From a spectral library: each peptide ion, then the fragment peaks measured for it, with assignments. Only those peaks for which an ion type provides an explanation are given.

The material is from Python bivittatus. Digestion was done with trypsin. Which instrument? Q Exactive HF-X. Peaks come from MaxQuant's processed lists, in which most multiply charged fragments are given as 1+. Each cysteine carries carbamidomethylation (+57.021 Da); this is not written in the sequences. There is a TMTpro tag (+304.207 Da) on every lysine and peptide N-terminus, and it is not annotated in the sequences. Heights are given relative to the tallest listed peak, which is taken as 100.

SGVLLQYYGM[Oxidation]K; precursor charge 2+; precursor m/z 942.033
305.214	24	cleaved tag
392.246	28	b1
449.268	24	b2
451.320	41	y1
520.341	34	a3
534.357	17	y2-CH4SO
548.336	85	b3
591.379	51	y3-CH4SO
655.377	27	y3
661.420	100	b4
746.510	10	a5
754.442	47	y4-CH4SO
774.504	78	b5
818.440	24	y4
902.563	85	b6
917.505	47	y5-CH4SO
981.504	22	y5
1037.631	15	a7
1045.564	33	y6-CH4SO
1065.626	50	b7
1109.561	15	y6
1158.648	28	y7-CH4SO
1200.696	14	a8
1222.647	12	y7
1228.689	31	b8
1271.732	22	y8-CH4SO
1285.712	16	b9
1427.821	9	y10-CH4SO
1883.059	81	prec
Chance of being right: 99%

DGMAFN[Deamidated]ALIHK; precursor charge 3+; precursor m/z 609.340
110.072	87	imm H
120.081	39	imm F
263.103	10	FN[Deamidated] internal
305.215	31	cleaved tag
334.140	6	AFN[Deamidated] internal
420.241	15	b1
451.320	92	y1
477.264	5	b2
580.308	5	a3
588.379	100	y2
679.341	40	b4
701.463	18	y3
826.408	16	b5
941.436	23	b6
1012.473	32	b7
1125.556	14	b8
Chance of being right: 99%